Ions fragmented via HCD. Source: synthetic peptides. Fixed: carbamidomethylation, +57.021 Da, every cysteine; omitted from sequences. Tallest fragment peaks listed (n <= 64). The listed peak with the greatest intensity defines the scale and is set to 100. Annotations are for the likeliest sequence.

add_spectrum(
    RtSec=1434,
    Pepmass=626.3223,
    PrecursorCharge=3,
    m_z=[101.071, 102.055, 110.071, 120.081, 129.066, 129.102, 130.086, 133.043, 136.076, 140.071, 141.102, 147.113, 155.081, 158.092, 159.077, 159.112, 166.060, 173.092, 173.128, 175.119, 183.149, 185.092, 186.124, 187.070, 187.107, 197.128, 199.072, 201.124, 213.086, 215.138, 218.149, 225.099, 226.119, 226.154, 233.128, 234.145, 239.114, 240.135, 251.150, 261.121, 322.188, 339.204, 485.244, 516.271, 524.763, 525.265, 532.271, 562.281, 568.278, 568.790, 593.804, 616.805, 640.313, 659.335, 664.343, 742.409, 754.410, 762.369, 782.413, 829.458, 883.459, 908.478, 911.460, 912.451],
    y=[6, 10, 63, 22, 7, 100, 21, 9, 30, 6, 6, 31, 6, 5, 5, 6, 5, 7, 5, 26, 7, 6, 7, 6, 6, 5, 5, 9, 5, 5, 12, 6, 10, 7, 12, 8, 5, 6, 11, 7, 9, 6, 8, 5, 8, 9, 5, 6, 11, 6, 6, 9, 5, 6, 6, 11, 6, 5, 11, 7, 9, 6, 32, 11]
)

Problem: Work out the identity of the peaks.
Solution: 129.102: y1-H2O; 110.071: imm(H); 911.460: b9; 147.113: y1; 130.086: y1-NH3; 218.149: y2; 568.278: b11++; 742.409: y7; 782.413: b8; 102.055: imm(E); 616.805: b12++; 883.459: a9; 201.124: y2-NH3; 525.265: internal-PIQAD; 485.244: b5; 524.763: b10++; 129.066: b2; 101.071: a2; 664.343: b13-H2O++; 339.204: internal-PIQ; 532.271: y5

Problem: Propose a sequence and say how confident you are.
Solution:
1. AGEARSPLEHSPIQADAK | 99%

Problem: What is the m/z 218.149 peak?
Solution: m/z 218.149 is identified as y2, representing the last 2 residues (AK), charge 1+.

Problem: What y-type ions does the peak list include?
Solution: y1, y2, y5 and y7.

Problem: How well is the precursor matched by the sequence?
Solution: Since the calculated m/z is 626.3219, the error works out to +0.6 ppm.

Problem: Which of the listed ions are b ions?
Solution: b2, b5, b8, b9, b10, b11 and b12.